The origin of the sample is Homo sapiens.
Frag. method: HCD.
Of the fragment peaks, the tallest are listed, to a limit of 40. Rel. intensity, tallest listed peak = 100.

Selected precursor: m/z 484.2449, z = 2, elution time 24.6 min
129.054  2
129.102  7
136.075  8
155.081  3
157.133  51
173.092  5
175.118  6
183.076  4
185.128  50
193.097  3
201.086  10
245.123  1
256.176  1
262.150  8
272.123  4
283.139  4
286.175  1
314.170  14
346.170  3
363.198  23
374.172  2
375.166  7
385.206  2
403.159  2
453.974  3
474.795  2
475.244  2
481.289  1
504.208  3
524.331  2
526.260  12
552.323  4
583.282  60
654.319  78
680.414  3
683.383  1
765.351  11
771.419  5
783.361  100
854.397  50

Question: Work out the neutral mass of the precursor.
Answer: 966.475 Da, i.e. (m/z − 1.00728) × 2.

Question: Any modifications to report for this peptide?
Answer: The answer is no.

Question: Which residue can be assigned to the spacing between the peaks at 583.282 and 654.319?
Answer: It works out to 71.037, which fits alanine (A) (residue mass 71.037).

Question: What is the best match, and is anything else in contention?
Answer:
1. LAEAGYTSR: secure

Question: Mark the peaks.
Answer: y7 (783.361) | y6 (654.319) | y5 (583.282) | a2 (157.133) | y8 (854.397) | b2 (185.128) | y3 (363.198) | b3 (314.170) | y4 (526.260) | y7-H2O (765.351) | AE internal (201.086) | Y immonium (136.075) | y2 (262.150) | y1 (175.118) | AE-CO internal (173.092) | AEA internal (272.123) | AE-H2O internal (183.076) | y5-H2O 2+ (283.139) | y3-NH3 (346.170) | b4 (385.206) | precursor-H2O 2+ (475.244) | y2-NH3 (245.123) | a3 (286.175)

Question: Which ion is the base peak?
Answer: m/z 783.361 is due to y7, that is, the last 7 residues (EAGYTSR), charge 1+.

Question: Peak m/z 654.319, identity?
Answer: The identity of the m/z 654.319 peak is y6: the last 6 residues (AGYTSR), charge 1+.

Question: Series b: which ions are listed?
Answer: b2, b3 and b4.